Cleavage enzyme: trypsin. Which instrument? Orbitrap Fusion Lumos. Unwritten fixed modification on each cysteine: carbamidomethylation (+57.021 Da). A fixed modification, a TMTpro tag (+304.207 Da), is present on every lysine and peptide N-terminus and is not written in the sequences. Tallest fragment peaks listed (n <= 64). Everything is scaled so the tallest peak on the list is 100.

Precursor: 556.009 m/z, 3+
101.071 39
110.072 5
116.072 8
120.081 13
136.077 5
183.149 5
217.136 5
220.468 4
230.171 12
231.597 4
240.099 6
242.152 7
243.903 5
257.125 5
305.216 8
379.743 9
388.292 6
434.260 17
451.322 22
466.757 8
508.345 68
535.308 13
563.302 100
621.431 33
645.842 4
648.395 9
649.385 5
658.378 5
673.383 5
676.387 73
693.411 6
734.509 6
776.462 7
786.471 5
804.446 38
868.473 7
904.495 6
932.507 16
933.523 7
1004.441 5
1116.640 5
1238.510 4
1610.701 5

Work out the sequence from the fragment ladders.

The precursor, m/z 556.009 with charge state 3+, has neutral mass 1665.005 Da.

Reading the y ions from the C-terminus, with water plus a proton (19.018) as the start:
y1 451.322: +432.304 = K(+304.21)
y2 508.345: +57.023 = G
y3 621.431: +113.086 = L/I
y4 734.509: +113.078 = L/I
From the last y ion to the whole peptide (MH+): 931.50 = an unassigned stretch

From a start of one proton (1.007), the b ions read from the N-terminal end:
b1 434.260: +433.253 = E with the terminal +304.21
b2 563.302: +129.042 = E
b3 676.387: +113.085 = L/I
b4 804.446: +128.059 = Q
b5 932.507: +128.061 = Q

EEIQQLLGK matches; calculated mass 1664.996 Da. The masses do not tell L from I, so that choice is not read from the ladders.

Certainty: 0.99
Ion assignments: 451.322: y1 | 508.345: y2 | 621.431: y3 | 734.509: y4 | 434.260: b1 | 563.302: b2 | 676.387: b3 | 804.446: b4 | 932.507: b5 | 658.378: b3-H2O | 535.308: a2 | 648.395: a3 | 242.152: internal IQ | 257.125: internal QQ | 101.071: Imm-Q | 305.216: whole tag